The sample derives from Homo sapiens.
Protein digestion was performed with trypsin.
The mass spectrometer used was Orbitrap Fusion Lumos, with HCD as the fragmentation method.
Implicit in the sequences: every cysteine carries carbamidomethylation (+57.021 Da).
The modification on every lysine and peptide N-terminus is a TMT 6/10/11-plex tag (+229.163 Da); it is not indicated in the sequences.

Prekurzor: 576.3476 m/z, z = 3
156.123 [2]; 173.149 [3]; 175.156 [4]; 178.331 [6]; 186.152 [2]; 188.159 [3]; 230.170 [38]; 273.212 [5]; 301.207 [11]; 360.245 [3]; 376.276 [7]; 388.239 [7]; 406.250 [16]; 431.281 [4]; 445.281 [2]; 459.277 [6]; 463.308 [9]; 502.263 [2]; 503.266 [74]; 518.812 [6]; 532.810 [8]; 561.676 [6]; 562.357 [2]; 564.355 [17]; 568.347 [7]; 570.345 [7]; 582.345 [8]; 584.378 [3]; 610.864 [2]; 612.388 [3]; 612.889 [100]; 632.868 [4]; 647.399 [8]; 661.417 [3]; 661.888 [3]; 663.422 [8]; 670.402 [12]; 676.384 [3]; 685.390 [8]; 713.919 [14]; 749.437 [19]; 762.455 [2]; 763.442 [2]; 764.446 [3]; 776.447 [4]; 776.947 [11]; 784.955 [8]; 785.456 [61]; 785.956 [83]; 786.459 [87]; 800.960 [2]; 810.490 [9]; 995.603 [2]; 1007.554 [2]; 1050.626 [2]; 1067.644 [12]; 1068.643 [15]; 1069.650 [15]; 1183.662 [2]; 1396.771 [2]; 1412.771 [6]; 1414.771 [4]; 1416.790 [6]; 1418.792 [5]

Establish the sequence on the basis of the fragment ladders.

The 3+ precursor ion, m/z 576.3476, has neutral mass 1726.021 Da.

In the y series, reading runs from the C-terminus and begins at water plus a proton (19.018):
y1 376.276: +357.258 = K(+229.16)
y2 463.308: +87.032 = S
y3 564.355: +101.047 = T
y4 663.422: +99.067 = V
y5 810.490: +147.068 = F
Delta mass, final y ion to intact peptide (MH+): 916.54 = an open gap

Reading the b ions from the N-terminus, with a proton (1.007) as the start:
b1 301.207: +300.200 = A with the terminal +229.16
b2 388.239: +87.032 = S
b3 503.266: +115.027 = tentatively D

Across the two ladders, b 503.266 to the complement of y 810.490: 414.28 = maybe G + K(+229.16); order not shown

These steps get as far as AS[115.027][414.28]FVTSK, leaving the gaps open.

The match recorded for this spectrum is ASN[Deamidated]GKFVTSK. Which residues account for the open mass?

115.027 = N[Deamidated] (calculated 115.027)
414.28 = GK[TMT6plex] (calculated 414.279)
Its calculated mass is 1726.023 Da, and the precursor gives 1726.021.

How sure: 0.99
Fragment ions: 230.170 whole tag | 273.212 a(1) | 301.207 b(1) | 360.245 a(2) | 376.276 y(1) | 388.239 b(2) | 459.277 b(5)++ | 463.308 y(2) | 503.266 b(3) | 532.810 b(6)++ | 562.357 int GKF | 564.355 y(3) | 570.345 precursor-H2O+++ | 582.345 b(7)++ | 584.378 y(6)++ | 612.889 y(7)++ | 632.868 b(8)++ | 661.888 y(8)-NH3++ | 663.422 y(4) | 670.402 y(8)++ | 676.384 b(9)++ | 713.919 y(9)++ | 810.490 y(5)